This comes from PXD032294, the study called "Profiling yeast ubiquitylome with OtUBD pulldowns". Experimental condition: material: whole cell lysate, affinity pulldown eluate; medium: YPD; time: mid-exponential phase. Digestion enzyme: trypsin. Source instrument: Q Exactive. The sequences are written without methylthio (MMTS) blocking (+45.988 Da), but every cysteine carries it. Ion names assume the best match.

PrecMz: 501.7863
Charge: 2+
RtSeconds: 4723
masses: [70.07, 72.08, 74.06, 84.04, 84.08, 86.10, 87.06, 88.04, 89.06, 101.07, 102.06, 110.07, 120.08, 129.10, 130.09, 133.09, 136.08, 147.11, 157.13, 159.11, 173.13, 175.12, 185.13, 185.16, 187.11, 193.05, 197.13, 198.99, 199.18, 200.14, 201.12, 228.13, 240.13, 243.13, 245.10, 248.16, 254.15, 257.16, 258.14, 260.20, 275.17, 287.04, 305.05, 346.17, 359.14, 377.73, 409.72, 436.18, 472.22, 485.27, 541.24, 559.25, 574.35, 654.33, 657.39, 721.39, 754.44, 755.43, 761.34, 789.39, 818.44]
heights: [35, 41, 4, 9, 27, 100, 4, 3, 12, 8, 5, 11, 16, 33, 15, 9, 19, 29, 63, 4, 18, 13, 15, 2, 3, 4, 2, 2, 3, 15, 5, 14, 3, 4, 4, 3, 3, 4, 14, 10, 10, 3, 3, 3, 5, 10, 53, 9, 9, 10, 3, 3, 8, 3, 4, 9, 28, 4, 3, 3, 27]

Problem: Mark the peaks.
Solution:
- 147.11: y1
- 260.20: y2
- 574.35: y5
- 721.39: y6
- 818.44: y7
- 409.72: y7²⁺
- 185.13: b2
- 129.10: y1-H2O
- 130.09: y1-NH3
- 657.39: y6-CH4SO
- 754.44: y7-CH4SO
- 377.73: y7-CH4SO²⁺
- 157.13: a2
- 173.13: internal LS-CO
- 200.14: internal NL-CO
- 201.12: internal LS
- 228.13: internal NL
- 245.10: internal PM(ox)
- 359.14: internal PM(ox)N
- 472.22: internal LPM(ox)N
- 559.25: internal PM(ox)NLS
- 70.07: immonium P
- 84.08: immonium K-NH3
- 86.10: immonium L/I
- 87.06: immonium N

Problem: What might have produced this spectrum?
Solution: ALPM(ox)NLSIK
Match probability: 98%

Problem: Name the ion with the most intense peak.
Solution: m/z 86.10 represents immonium L/I, namely the immonium ion of leucine or isoleucine.

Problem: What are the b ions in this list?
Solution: b2.

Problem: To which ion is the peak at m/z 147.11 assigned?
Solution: m/z 147.11 is y1: the last residue (K), charge 1+.

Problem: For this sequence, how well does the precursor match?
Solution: theoretical_mz=501.7863; error=+0.1 ppm.